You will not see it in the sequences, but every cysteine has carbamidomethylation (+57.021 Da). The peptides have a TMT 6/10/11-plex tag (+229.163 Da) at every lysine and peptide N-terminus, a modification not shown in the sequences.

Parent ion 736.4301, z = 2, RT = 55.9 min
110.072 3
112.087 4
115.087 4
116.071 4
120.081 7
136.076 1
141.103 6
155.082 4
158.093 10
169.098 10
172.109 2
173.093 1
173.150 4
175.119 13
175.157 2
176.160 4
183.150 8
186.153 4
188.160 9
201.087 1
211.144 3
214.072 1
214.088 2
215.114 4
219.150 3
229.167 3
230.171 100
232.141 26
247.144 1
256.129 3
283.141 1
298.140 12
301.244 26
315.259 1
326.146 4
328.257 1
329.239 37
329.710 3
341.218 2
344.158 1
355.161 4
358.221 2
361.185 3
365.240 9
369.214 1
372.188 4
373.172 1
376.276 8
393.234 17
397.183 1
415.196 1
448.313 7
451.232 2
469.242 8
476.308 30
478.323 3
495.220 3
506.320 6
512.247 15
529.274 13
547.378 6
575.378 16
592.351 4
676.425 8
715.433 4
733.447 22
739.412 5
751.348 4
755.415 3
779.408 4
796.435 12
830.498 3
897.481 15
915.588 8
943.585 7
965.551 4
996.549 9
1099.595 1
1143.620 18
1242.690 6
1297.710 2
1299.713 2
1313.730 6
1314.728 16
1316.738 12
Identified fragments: 175.119 [y1 +R], 232.141 [y2 +G], 361.185 [y3 +E], 529.274 [y5 +PA], 739.412 [y7 +PL], 796.435 [y8 +G], 897.481 [y9 +T], 996.549 [y10 +V], 1143.620 [y11 +F], 329.239 [b1 +V], 476.308 [b2 +F], 575.378 [b3 +V], 676.425 [b4 +T], 733.447 [b5 +G], 830.498 [b6 +P], 943.585 [b7 +L], 158.093 [y1-17], 215.114 [y2-17], 344.158 [y3-17], 415.196 [y4-17], 512.247 [y5-17], 779.408 [y8-17], 715.433 [b5-18], 301.244 [a1], 448.313 [a2], 547.378 [a3], 915.588 [a7], 141.103 [int PA-28], 155.082 [int GP], 169.098 [int PA], 173.093 [int AE-28], 183.150 [int PL-28], 201.087 [int AE], 211.144 [int PL], 219.150 [int FV-28], 247.144 [int FV], 256.129 [int TGP], 298.140 [int PAE], 355.161 [int PAEG], 369.214 [int TGPL], 112.087 [imm. R-17], 120.081 [imm. F], 230.171 [whole tag]
Hits:
1. VFVTGPLPAEGR, 0.99
Mods: only the fixed ones | Species: Mus musculus | Order not fixed by the main ion series: P8-A9

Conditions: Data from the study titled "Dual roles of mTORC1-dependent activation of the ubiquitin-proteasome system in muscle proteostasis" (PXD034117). Taxon: Mus musculus. Sample details: material: skeletal muscle. Proteolytic enzyme: trypsin. Spectrometer: Q Exactive HF.